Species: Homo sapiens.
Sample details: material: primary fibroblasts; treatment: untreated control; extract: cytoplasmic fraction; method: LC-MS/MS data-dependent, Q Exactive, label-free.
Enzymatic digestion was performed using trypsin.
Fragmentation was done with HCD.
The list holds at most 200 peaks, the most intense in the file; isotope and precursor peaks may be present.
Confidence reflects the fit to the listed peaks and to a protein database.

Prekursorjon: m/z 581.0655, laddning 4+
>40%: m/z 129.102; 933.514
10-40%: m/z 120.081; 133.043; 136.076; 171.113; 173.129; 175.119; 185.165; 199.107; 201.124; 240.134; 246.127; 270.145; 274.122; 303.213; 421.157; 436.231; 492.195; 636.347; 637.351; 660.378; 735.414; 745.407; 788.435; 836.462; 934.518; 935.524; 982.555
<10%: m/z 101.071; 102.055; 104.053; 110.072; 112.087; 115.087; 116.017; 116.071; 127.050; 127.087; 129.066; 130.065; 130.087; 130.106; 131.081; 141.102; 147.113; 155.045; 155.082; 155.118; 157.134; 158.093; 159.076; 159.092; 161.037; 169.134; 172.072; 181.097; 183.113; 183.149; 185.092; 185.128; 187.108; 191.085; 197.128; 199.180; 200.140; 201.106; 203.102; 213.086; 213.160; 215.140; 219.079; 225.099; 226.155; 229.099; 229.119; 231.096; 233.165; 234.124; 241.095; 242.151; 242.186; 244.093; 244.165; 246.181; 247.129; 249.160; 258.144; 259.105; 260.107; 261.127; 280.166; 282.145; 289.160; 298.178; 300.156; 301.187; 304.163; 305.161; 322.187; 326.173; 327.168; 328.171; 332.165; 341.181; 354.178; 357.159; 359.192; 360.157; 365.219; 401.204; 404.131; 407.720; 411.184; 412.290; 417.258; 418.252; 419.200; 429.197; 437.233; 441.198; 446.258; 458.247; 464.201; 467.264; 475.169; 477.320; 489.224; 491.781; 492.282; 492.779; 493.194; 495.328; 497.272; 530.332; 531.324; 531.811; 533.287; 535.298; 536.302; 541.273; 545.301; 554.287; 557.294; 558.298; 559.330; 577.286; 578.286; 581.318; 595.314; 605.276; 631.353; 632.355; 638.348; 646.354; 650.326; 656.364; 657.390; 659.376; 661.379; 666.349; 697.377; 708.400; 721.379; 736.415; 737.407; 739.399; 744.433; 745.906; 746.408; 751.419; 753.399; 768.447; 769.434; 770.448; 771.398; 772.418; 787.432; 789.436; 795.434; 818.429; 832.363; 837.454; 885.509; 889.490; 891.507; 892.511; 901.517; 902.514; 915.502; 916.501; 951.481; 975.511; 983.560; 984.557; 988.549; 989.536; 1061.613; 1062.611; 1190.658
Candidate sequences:
1. C(cam)LM(ox)ALKVPTTEKPTVTVNFR (prob. 0.99)
Mods: carbamidomethylation on C1 and oxidation on M3
Precursor error: +2.0 ppm
Share of listed intensity explained: 40%
Cleavages seen: 16 of 19
From protein: Eukaryotic translation initiation factor 4 gamma 1 (EIF4G1, Q04637)
Order taken from the database: C1-L2, K6-V7, P8-T9
Assigned peaks: 102.055 -> imm E; 104.053 -> imm M; 112.087 -> imm R-NH3; 120.081 -> imm F; 133.043 -> a1; 158.093 -> y1-NH3; 175.119 -> y1; 246.127 -> a2; 247.129 -> a2 13C; 274.122 -> b2; 280.166 -> int(VPT-H2O); 282.145 -> int(PTT-H2O); 298.178 -> int(VPT); 300.156 -> int(PTT); 305.161 -> y2-NH3; 322.187 -> y2; 332.165 -> int(LM(ox)A); 341.181 -> int(TEK-H2O); 357.159 -> b3-CH4SO; 359.192 -> int(TEK); 407.720 -> b7-H2O++; 412.290 -> int(ALKV); 419.200 -> y3-NH3; 421.157 -> b3; 429.197 -> int(PTTE); 436.231 -> y3; 437.233 -> y3 13C; 464.201 -> a4; 467.264 -> y8++; 492.195 -> b4; 493.194 -> b4 13C; 497.272 -> y13+++; 535.298 -> y4; 536.302 -> y4 13C; 557.294 -> b10-H2O++; 577.286 -> a5; 578.286 -> a5 13C; 605.276 -> b5; 636.347 -> y5; 637.351 -> y5 13C; 646.354 -> y11++; 735.414 -> y6; 736.415 -> y6 13C; 745.407 -> y13++; 745.906 -> y13++ 13C; 746.408 -> y13++ 13C2; 768.447 -> b7-CH4SO; 836.462 -> y7; 915.502 -> y8-H2O; 916.501 -> y8-H2O 13C; 933.514 -> y8; 934.518 -> y8 13C; 935.524 -> y8 13C2; 1061.613 -> y9; 1062.611 -> y9 13C; 1190.658 -> y10